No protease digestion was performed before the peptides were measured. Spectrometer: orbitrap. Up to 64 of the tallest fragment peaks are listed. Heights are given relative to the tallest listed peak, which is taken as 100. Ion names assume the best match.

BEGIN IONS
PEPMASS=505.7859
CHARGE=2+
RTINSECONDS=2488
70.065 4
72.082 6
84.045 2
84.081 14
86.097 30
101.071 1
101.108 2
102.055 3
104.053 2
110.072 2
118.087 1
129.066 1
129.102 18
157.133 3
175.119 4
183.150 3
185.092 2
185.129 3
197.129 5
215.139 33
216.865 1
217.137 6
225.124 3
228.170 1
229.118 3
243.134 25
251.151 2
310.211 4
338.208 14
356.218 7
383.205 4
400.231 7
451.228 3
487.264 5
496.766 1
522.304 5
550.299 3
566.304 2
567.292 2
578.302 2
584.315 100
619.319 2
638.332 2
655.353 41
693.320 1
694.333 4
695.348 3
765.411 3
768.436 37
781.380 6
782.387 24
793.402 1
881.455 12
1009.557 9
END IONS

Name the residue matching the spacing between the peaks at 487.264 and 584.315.
Here the gap is 97.051, a match for proline (P) with its residue mass of 97.053.

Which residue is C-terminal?
R, that is, arginine.

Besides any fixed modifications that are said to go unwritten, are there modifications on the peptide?
Negative.

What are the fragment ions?
y1 175.12, y3 400.23, y4 487.26, y5 584.32, y6 655.35, y7 768.44, b2 243.13, b3 356.22, y3-NH3 383.21, y5-H2O 566.30, y5-NH3 567.29, y6-NH3 638.33, b2-H2O 225.12, b3-H2O 338.21, a1 102.06, a2 215.14, internal-IA-CO 157.13, internal-PS 185.09, internal-IA 185.13, Imm-P 70.07, Imm-E-H2O 84.05, Imm-L/I 86.10, Imm-Q 101.07

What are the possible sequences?
- EIIAPSPQR	very strong

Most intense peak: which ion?
The identity of the m/z 584.315 peak is y5: the last 5 residues (PSPQR), charge 1+.

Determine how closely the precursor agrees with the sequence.
The m/z calculates to 505.7851, so the error is +1.6 ppm.

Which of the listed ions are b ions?
b2 and b3.